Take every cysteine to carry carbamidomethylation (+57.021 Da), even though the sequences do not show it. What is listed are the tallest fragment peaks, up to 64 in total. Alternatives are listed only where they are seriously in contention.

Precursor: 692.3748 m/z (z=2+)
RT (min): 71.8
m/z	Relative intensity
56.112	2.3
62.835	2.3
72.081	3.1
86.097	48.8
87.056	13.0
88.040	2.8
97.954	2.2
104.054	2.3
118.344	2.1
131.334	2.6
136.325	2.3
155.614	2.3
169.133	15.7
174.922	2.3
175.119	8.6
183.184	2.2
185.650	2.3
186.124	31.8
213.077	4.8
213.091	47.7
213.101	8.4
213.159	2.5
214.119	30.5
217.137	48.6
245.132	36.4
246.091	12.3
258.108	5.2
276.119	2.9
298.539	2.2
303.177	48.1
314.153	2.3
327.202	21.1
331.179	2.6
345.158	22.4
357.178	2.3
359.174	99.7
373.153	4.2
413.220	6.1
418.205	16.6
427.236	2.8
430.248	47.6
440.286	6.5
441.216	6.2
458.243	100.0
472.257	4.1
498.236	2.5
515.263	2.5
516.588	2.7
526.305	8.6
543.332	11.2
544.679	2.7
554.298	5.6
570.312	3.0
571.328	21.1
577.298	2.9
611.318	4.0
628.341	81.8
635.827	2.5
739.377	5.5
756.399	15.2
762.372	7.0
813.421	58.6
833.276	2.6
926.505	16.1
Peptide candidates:
1. IMNVIGQPIDQR [secure, 99%]
Mods: none; Elemental formula: C59H102N18O18S; Theoretical neutral mass: 1382.7340 Da; Cleavages seen: 9 of 11; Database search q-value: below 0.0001; Protein: ATP synthase subunit beta (CNAG_05918, J9VPP7)
Fragment annotation: 72.081: immonium V; 86.097: immonium L/I; 87.056: immonium N; 88.040: immonium D; 104.054: immonium M; 175.119: y1+; 186.124: internal NV-CO; 213.159: internal VI; 214.119: internal NV; 217.137: a2+; 245.132: b2+; 246.091: internal MN; 303.177: y2+; 327.202: internal NVI; 331.179: a3+; 345.158: internal MNV; 357.178: internal IDQ; 359.174: b3+; 418.205: y3+; 430.248: a4+; 441.216: b4-NH3+; 458.243: b4+; 543.332: a5+; 554.298: b5-NH3+; 570.312: y10++; 571.328: b5+; 611.318: b6-NH3+; 635.827: y11++; 739.377: b7-NH3+; 756.399: b7+; 813.421: y7+; 926.505: y8+

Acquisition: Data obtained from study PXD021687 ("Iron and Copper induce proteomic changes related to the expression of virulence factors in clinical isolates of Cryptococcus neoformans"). The specimen is from Cryptococcus neoformans VNI. Recorded for this sample: strain: clinical isolate 2807 (VNI); material: cytoplasmic protein extract of yeast cells; medium: minimal medium. Protein cleavage by trypsin. Measurements were performed with Q Exactive HF as the instrument.